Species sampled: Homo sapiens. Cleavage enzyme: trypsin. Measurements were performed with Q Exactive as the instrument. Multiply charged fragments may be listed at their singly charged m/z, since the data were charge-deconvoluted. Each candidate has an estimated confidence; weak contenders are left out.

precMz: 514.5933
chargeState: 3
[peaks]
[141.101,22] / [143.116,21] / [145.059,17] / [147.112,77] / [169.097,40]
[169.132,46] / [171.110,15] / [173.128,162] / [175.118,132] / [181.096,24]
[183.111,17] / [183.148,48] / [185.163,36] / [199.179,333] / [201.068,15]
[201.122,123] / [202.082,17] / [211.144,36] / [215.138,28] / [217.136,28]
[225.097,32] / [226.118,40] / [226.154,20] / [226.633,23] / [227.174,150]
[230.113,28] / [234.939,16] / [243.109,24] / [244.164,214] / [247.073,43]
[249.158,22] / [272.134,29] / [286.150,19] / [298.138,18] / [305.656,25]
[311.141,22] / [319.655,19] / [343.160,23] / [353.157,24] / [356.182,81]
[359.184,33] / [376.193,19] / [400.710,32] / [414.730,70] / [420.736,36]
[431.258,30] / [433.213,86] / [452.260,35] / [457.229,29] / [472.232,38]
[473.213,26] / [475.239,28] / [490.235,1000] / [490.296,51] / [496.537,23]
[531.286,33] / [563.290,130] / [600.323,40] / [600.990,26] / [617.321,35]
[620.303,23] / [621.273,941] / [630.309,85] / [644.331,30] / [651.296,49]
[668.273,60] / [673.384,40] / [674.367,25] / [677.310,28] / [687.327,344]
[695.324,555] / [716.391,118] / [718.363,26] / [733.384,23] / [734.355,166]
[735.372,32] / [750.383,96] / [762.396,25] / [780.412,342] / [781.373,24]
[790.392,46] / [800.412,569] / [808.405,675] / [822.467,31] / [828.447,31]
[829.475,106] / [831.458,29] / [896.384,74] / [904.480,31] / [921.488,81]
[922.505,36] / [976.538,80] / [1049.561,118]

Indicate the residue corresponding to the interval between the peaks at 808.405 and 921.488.
The gap comes to 113.083. The residue that fits is leucine or isoleucine (L/I), residue mass 113.084.

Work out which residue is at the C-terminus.
Arginine, i.e. R.

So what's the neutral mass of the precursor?
It comes to 1540.758 Da, via (m/z − 1.00728) × 3.

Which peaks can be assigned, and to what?
175.12 y1 +R, 376.19 y3 +SN, 433.21 y4 +G, 490.24 y5 +G, 621.27 y6 +M, 311.14 y6++, 734.36 y7 +I, 475.24 b4, 319.66 b5++ +Y, 695.32 b6 +G, 808.41 b7 +L, 921.49 b8 +I, 272.13 y2-NH3, 473.21 y5-NH3, 356.18 b3-H2O, 457.23 b4-H2O, 677.31 b6-H2O, 790.39 b7-H2O, 780.41 a7, 143.12 int. GL-CO, 145.06 int. GS, 171.11 int. GL, 199.18 int. LI-CO, 202.08 int. SN, 227.17 int. LI

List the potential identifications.
HVHTYGLIMGGSNR (99%)

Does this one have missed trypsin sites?
No, none.